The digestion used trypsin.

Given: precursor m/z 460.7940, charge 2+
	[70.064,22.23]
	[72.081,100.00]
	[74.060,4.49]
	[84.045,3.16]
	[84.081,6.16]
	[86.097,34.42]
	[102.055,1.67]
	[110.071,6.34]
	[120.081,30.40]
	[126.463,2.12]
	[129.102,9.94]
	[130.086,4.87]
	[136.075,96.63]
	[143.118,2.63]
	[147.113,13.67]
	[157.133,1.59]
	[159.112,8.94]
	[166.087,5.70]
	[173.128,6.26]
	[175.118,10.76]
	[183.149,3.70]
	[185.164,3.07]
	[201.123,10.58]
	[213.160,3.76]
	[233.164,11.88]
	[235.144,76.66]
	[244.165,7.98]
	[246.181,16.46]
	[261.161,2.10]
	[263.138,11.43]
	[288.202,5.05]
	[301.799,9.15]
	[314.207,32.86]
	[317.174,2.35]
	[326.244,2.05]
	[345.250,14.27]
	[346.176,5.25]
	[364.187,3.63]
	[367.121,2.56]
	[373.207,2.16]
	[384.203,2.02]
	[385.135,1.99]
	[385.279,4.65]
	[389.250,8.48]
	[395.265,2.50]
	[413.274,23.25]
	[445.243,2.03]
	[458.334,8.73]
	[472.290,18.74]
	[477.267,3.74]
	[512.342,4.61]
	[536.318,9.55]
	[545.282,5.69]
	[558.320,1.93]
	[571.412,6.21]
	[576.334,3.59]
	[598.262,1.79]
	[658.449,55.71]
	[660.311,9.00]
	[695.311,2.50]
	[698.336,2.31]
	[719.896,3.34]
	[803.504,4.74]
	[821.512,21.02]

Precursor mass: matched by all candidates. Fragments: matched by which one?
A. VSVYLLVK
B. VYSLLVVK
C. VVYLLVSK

B
Number of matched b and y ions: 3 for A, 9 for B and 2 for C.

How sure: 0.99
Ion assignments: imm V at 72.081; imm K-NH3 at 84.081; imm L/I at 86.097; y1-H2O at 129.102; y1-NH3 at 130.086; imm Y at 136.075; y1 at 147.113; SL-CO internal at 173.128; LV-CO internal at 185.164; SL internal at 201.123; LV internal at 213.160; a2 at 235.144; y2 at 246.181; b2 at 263.138; SLL internal at 314.207; LLV internal at 326.244; y3 at 345.250; YSL-H2O internal at 346.176; YSL internal at 364.187; SLLV internal at 413.274; b4-H2O at 445.243; y4 at 458.334; YSLL internal at 477.267; b5-H2O at 558.320; y5 at 571.412; b5 at 576.334; y6 at 658.449; y7-H2O at 803.504; y7 at 821.512